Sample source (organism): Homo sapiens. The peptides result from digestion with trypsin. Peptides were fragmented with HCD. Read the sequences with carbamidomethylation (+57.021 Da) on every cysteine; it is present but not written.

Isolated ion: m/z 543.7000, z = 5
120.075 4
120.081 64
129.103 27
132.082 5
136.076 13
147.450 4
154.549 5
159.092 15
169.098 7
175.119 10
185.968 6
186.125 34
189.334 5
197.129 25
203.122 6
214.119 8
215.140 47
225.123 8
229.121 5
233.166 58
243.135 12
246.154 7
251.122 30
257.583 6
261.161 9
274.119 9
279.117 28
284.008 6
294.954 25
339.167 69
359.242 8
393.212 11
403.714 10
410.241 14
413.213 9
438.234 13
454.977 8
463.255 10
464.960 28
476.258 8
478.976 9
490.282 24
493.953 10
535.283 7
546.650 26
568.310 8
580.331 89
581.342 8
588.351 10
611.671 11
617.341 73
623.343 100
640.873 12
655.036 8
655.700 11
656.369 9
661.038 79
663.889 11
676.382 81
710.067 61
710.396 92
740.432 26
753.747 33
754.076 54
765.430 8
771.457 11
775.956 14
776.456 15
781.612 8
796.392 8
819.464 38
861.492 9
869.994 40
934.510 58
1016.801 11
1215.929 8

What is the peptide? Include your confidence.
ELNVMFIETSAKAGYNVKQLFRR
Posterior probability: 90%
Also possible: none found

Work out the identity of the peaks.
  120.081 Imm-F
  136.076 Imm-Y
  175.119 y1
  186.125 internal NV-CO
  214.119 internal NV
  215.140 a2
  225.123 b2-H2O
  233.166 internal FI-CO
  243.135 b2
  251.122 internal MF-CO
  261.161 internal FI
  279.117 internal MF
  339.167 b3-H2O
  438.234 b4-H2O
  493.953 y12^3+
  546.650 y14^3+
  580.331 y15^3+
  623.343 y16^3+
  640.873 y10^2+
  661.038 y17^3+
  676.382 y11^2+
  710.067 y18^3+
  710.396 y18^3+ isotope
  740.432 y12^2+
  753.747 y19^3+
  754.076 y19^3+ isotope
  775.956 y13^2+
  776.456 y13^2+ isotope
  819.464 y14^2+
  861.492 y15-NH3^2+
  869.994 y15^2+
  934.510 y16^2+

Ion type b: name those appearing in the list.
b2.